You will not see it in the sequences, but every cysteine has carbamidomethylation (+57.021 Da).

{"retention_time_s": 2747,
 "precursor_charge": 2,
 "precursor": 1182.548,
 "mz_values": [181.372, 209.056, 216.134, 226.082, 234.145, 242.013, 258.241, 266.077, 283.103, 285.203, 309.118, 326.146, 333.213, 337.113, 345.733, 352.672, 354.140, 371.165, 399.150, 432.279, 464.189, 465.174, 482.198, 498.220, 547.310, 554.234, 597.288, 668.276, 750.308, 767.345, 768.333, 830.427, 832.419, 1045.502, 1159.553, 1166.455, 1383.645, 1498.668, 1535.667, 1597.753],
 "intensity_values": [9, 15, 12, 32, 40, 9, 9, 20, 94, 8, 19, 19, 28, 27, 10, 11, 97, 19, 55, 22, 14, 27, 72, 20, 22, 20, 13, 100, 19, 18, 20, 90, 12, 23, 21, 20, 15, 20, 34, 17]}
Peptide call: (-17.03)-QNGAQWVVDSHNTNPGEDVVSK
Est. probability: 0.99
Other candidates: -
Formula: C100H150N30O37
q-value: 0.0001
From protein: Probable quinone oxidoreductase (MMYC01_205872, A0A175W4P2)
Position in protein: 196-217
Organism: Madurella mycetomatis
Order not fixed by the main ion series: Q1-N2, S10-H11, T13-N14, P15-E17, S21-K22
Peak labels:
| m/z | ion |
|---|---|
| 234.145 | y2 |
| 333.213 | y3 |
| 432.279 | y4 |
| 547.310 | y5 |
| 830.427 | y8 |
| 1045.502 | y10 |
| 1159.553 | y11 |
| 1383.645 | y13 |
| 1498.668 | y14 |
| 1597.753 | y15 |
| 226.082 | b2 |
| 283.103 | b3 |
| 354.140 | b4 |
| 482.198 | b5 |
| 668.276 | b6 |
| 767.345 | b7 |
| 216.134 | y2-H2O |
| 209.056 | b2-NH3 |
| 266.077 | b3-NH3 |
| 337.113 | b4-NH3 |
| 464.189 | b5-H2O |
| 465.174 | b5-NH3 |
| 750.308 | b7-NH3 |
| 326.146 | a4 |
| 371.165 | NGAQ internal |
| 399.150 | PGED internal |
| 498.220 | PGEDV internal |
| 597.288 | PGEDVV internal |

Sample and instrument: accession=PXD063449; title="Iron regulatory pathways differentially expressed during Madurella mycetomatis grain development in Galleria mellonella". The sample was sourced from Madurella mycetomatis. Sample details: strain: MM55; material: mycelia; treatment: iron limitation; time: 7 days; medium: iron-deplete yeast nitrogen base with glucose and glutamine, pH 6.5; extract: SDS lysate, FASP tryptic digest. The sample was digested using trypsin. Which instrument and fragmentation? Q Exactive and HCD.